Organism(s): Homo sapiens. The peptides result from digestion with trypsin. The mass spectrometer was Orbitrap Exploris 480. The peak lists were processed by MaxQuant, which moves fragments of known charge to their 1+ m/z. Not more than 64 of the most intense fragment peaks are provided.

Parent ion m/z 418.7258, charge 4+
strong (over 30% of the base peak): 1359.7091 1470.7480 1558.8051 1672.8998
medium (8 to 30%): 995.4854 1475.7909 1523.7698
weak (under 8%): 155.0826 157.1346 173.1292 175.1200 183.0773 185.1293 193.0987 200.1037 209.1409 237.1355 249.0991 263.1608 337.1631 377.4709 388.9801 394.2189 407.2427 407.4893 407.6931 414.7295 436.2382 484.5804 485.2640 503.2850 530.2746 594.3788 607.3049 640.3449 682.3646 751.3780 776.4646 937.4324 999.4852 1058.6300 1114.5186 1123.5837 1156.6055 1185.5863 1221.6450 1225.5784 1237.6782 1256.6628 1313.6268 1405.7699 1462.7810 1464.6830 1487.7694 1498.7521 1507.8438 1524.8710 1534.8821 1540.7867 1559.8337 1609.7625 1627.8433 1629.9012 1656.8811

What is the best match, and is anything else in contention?
LAQHVKPEEHEQVK (firm)

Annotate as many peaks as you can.
ion	m/z
a2	157.1346
b2	185.1293
internal AQ	200.1037
internal HV-CO	209.1409
internal HV	237.1355
internal AQH	337.1631
y4	503.2850
y5	640.3449
y6-H2O	751.3780
y8	995.4854
y9	1123.5837
y11	1359.7091
y12-NH3	1470.7480
y12	1487.7694
y13-H2O	1540.7867
y13	1558.8051

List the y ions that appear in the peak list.
y4, y5, y8, y9, y11, y12 and y13.